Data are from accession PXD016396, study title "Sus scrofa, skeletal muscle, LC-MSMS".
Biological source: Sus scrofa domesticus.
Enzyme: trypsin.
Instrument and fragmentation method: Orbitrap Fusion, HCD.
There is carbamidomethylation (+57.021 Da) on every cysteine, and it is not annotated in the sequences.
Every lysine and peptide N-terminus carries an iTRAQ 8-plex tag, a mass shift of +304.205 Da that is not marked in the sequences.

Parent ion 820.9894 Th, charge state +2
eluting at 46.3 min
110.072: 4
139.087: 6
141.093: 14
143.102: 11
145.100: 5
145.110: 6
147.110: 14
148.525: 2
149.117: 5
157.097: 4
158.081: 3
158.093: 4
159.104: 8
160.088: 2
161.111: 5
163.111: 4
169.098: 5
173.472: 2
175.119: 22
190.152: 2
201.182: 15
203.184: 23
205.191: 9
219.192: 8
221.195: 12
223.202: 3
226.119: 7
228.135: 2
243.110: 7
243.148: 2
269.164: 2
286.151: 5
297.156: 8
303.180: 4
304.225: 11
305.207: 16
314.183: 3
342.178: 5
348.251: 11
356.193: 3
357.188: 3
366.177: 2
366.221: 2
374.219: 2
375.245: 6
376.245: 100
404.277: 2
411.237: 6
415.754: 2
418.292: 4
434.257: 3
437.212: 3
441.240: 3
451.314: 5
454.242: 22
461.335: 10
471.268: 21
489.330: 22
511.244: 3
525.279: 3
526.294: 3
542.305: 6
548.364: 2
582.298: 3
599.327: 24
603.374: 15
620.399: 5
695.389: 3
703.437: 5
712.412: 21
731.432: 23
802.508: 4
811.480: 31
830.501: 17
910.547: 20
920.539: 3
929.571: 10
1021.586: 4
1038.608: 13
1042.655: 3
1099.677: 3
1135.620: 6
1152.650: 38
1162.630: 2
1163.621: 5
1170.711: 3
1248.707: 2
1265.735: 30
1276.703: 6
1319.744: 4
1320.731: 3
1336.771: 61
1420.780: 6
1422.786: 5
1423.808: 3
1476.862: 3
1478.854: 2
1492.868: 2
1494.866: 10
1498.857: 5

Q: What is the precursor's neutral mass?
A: 1639.964 Da; that is (m/z − 1.00728) times 2.

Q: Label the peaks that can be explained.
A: 175.119 y1 +R | 303.180 y3 +GA | 374.219 y4 +A | 471.268 y5 +P | 542.305 y6 +A | 599.327 y7 +G | 712.412 y8 +L | 811.480 y9 +V | 910.547 y10 +V | 1038.608 y11 +Q | 1152.650 y12 +N | 1265.735 y13 +I | 376.245 b1 +A | 489.330 b2 +I | 603.374 b3 +N | 731.432 b4 +Q | 830.501 b5 +V | 929.571 b6 +V | 1042.655 b7 +L | 1099.677 b8 +G | 1170.711 b9 +A | 158.093 y1-NH3 | 286.151 y3-NH3 | 357.188 y4-NH3 | 454.242 y5-NH3 | 525.279 y6-NH3 | 582.298 y7-NH3 | 695.389 y8-NH3 | 1021.586 y11-NH3 | 1135.620 y12-NH3 | 1248.707 y13-NH3 | 348.251 a1 | 461.335 a2 | 703.437 a4 | 802.508 a5 | 169.098 internal AP | 226.119 internal GAP | 228.135 internal IN | 243.110 internal NQ | 297.156 internal GAPA | 342.178 internal NQV | 356.193 internal INQ

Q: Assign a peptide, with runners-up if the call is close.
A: AINQVVLGAPAGAR (99%)